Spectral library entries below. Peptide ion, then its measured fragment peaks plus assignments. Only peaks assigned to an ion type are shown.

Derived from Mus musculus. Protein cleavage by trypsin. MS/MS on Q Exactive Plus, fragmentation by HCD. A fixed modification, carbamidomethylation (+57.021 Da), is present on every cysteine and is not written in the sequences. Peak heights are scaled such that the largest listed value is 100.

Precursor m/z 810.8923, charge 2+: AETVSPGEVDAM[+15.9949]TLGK
129.102 = 15% [y1-H2O] / 155.080 = 10% [int PG] /
173.092 = 16% [a2] / 173.128 = 23% [int TV-CO] /
187.107 = 9% [y2-NH3] / 201.086 = 44% [b2] /
201.122 = 15% [int TV] / 204.133 = 14% [y2] /
270.143 = 9% [int TVS-H2O] / 284.123 = 80% [b3-H2O] /
288.154 = 20% [int TVS] / 302.134 = 56% [b3] /
371.156 = 23% [int SPGE] / 383.192 = 37% [b4-H2O] /
470.223 = 20% [b5-H2O] / 488.235 = 10% [b5] /
498.215 = 10% [int PGEVD] / 535.279 = 10% [y11-CH4SO^2] /
567.277 = 39% [y11^2] / 572.339 = 12% [y6-CH4SO] /
610.791 = 14% [y12^2] / 636.336 = 19% [y6] /
751.364 = 19% [y7] / 850.432 = 14% [y8] /
972.503 = 9% [y10-CH4SO] / 1036.493 = 22% [y10] /
1069.549 = 65% [y11-CH4SO] / 1115.539 = 9% [y11-H2O] /
1133.547 = 100% [y11] / 1156.582 = 30% [y12-CH4SO] /
1220.579 = 50% [y12]
Chance of being right: 0.99

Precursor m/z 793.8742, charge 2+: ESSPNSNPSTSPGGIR
175.119 = 22% [y1] / 212.103 = 19% [int PN] /
281.124 = 3% [int SPN-H2O] / 299.134 = 6% [int SPN] /
413.176 = 5% [int PNSN] / 499.298 = 23% [y5] /
586.331 = 11% [y6] / 642.317 = 14% [y13^2] /
687.377 = 6% [y7] / 871.463 = 100% [y9] /
1072.537 = 15% [y11] / 1186.578 = 3% [y12] /
1283.622 = 5% [y13]
Chance of being right: 0.99

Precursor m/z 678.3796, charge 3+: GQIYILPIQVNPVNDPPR
169.061 = 16% [b2-NH3] / 175.119 = 21% [y1] /
186.087 = 48% [b2] / 299.171 = 22% [b3] /
339.202 = 25% [int PIQ] / 369.224 = 100% [y3] /
438.273 = 8% [int PIQV] / 575.322 = 8% [b5] /
598.290 = 9% [y5] / 794.413 = 44% [y7] /
908.459 = 26% [y8] / 1007.523 = 17% [y9] /
1135.583 = 9% [y10] / 1345.717 = 10% [y12]
Chance of being right: 0.99